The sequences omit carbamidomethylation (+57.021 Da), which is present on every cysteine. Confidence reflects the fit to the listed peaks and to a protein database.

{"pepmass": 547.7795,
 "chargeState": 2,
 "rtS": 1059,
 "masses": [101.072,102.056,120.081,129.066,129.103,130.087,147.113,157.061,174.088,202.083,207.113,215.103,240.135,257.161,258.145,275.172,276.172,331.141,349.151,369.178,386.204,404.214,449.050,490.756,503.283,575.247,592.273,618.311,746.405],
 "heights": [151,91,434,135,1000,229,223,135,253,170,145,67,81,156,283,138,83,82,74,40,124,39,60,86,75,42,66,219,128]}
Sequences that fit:
* NSFKDVEQK, probability 99%
PTMs: none
Calculated monoisotopic mass: 1093.5404 Da
Share of listed intensity explained: 88%
Bonds covered: 8 of 8
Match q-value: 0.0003
Protein's organism: Equus caballus
Stretches of unproven order: none
Labelled peaks: {"101.072": "immonium Q", "102.056": "immonium E", "120.081": "immonium F", "129.103": "y1-H2O", "130.087": "y1-NH3", "147.113": "y1", "174.088": "a2", "202.083": "b2", "215.103": "internal-DV", "257.161": "y2-H2O", "258.145": "y2-NH3", "275.172": "y2", "276.172": "internal-FK", "331.141": "b3-H2O", "349.151": "b3", "386.204": "y3-H2O", "404.214": "y3", "490.756": "y8²⁺", "503.283": "y4", "575.247": "b5-NH3", "592.273": "b5", "618.311": "y5", "746.405": "y6"}

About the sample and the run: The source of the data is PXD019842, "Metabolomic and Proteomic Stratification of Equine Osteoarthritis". Derived from Equus caballus. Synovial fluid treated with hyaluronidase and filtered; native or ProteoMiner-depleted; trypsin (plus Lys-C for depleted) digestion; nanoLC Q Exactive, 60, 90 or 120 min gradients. Conditions of this sample: material: synovial fluid; extract: native (no depletion). Proteins were digested with trypsin. The measurements were made on Q Exactive.